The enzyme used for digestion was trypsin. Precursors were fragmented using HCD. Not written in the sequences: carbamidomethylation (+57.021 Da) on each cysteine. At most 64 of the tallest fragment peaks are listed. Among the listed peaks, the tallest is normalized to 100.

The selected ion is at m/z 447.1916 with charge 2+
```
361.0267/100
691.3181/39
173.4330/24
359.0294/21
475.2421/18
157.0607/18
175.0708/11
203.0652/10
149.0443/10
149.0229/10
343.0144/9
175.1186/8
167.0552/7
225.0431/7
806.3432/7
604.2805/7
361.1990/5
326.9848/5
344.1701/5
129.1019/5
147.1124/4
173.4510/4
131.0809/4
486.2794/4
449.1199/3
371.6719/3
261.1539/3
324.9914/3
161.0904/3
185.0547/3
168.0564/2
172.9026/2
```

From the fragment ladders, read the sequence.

From precursor m/z 447.1916 and charge 2+, the neutral mass comes to 892.369 Da.

From the C-terminus, the y series, with water plus one proton (19.018) as its origin:
y1 175.1186: +156.1008 = R
y2 361.1990: +186.0804 = W
y3 475.2421: +114.0431 = N
y4 604.2805: +129.0384 = E
y5 691.3181: +87.0376 = S
y6 806.3432: +115.0251 = D
Intact peptide (MH+) less the final y ion: 87.03 = S

Calculated mass 892.368 Da; matched peptide SDSENWR.

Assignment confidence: 99%
Labelled peaks:
- y1, 175.1186
- y2, 361.1990
- y3, 475.2421
- y4, 604.2805
- y5, 691.3181
- y6, 806.3432
- b2, 203.0652
- y2-NH3, 344.1701
- b2-H2O, 185.0547
- a2, 175.0708